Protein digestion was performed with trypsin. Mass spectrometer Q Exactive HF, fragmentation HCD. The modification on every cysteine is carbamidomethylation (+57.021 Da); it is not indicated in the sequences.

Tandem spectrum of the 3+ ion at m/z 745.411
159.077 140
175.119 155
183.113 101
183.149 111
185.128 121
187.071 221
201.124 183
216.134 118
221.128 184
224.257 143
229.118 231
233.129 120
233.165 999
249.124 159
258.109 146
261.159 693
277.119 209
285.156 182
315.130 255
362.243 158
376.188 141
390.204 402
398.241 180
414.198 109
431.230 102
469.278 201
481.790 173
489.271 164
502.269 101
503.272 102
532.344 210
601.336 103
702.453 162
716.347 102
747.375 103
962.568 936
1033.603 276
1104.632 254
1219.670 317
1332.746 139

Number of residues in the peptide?
The peptide is 21 residues long.

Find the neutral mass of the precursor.
First m/z − 1.00728, then × 3: 2233.211 Da.

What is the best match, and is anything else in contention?
LFEVVGEQIDAAPYGIAVSKK
Assignment confidence: 99%

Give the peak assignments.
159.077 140 internal-GE-CO
175.119 155 ?
183.113 101 ?
183.149 111 ?
185.128 121 internal-IA
187.071 221 internal-GE
201.124 183 internal-EV-CO
216.134 118 internal-SK
221.128 184 ?
224.257 143 ?
229.118 231 internal-EV
233.129 120 ?
233.165 999 a2
249.124 159 internal-FE-CO
258.109 146 internal-EQ
261.159 693 b2
277.119 209 internal-FE
285.156 182 ?
315.130 255 internal-GEQ
362.243 158 y3
376.188 141 internal-FEV
390.204 402 b3
398.241 180 ?
414.198 109 internal-VGEQ
431.230 102 internal-PYGI
469.278 201 ?
481.790 173 y9++
489.271 164 b4
502.269 101 internal-PYGIA
503.272 102 ?
532.344 210 y5
601.336 103 y12-H2O++
702.453 162 y7
716.347 102 ?
747.375 103 ?
962.568 936 y9
1033.603 276 y10
1104.632 254 y11
1219.670 317 y12
1332.746 139 y13

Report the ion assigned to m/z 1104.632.
The ion y11 gives the peak at m/z 1104.632; it corresponds to the last 11 residues (AAPYGIAVSKK), charge 1+.